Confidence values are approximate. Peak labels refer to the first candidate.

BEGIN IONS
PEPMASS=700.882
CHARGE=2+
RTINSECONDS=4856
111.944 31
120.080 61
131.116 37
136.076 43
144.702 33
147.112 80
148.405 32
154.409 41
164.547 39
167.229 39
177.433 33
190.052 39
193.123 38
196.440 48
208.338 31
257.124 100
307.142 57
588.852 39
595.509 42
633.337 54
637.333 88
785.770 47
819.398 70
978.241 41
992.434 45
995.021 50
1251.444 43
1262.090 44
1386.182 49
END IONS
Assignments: 147.112 y(1) +K, 307.142 y(2) +C[Carbamidomethyl], 633.337 y(5) +NLV, 819.398 y(7) +AD, 257.124 b(3) +AAN
Leading candidate: AANILVADNLVC[Carbamidomethyl]K
Probability correct: 0.90
Chemical formula: C60H105N17O19S
Taxon: Sparus aurata
Measured neutral mass: 1399.749 Da
Stretches of unproven order: A1-N3, I4-V6, A7-D8, N9-V11

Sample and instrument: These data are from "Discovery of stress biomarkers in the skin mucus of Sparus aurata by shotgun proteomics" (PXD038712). Sample source (organism): Sparus aurata. Sample conditions: material: skin mucus; treatment: hypoxia. The protease here was trypsin. Instrument of acquisition: Q Exactive.